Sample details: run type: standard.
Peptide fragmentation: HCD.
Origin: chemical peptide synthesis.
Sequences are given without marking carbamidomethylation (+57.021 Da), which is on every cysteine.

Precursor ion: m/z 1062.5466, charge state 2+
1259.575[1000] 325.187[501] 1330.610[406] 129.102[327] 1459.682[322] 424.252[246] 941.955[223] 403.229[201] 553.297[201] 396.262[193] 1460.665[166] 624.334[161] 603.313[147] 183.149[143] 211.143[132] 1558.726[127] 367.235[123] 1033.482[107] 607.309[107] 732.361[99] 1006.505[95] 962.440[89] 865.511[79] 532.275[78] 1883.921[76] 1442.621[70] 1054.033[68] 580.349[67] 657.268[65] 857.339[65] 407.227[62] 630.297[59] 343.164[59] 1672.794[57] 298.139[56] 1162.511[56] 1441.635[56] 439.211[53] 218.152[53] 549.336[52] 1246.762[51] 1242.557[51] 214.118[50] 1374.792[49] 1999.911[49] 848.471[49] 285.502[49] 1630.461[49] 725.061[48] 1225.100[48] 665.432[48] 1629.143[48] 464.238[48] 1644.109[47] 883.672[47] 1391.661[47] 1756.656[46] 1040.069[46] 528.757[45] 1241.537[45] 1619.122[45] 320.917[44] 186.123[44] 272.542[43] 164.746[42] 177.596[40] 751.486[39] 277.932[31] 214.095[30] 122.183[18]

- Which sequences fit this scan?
  LKPLNVEAPEATEEAEGQAK
Chance of being right: 99%

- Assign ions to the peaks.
  129.102 -> y_1-H2O, 183.149 -> int PL-CO, 186.123 -> int NV-CO, 211.143 -> int PL, 214.118 -> int NV, 218.152 -> y_2, 298.139 -> int EAP, 325.187 -> int PLN, 343.164 -> int NVE, 403.229 -> y_4, 532.275 -> y_5, 549.336 -> b_5-NH3, 553.297 -> int PLNVE, 603.313 -> y_6, 624.334 -> int PLNVEA, 630.297 -> y_12++, 665.432 -> b_6, 732.361 -> y_7, 848.471 -> b_8-NH3, 865.511 -> b_8, 941.955 -> y_18++, 962.440 -> y_9, 1033.482 -> y_10, 1054.033 -> prec-NH3++, 1162.511 -> y_11, 1242.557 -> y_12-NH3, 1259.575 -> y_12, 1330.610 -> y_13, 1441.635 -> y_14-H2O, 1442.621 -> y_14-NH3, 1459.682 -> y_14, 1558.726 -> y_15, 1672.794 -> y_16

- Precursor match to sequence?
  The calculated value is m/z 1062.5446, and the resulting error is +1.9 ppm.

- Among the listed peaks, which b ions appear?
  b6 and b8.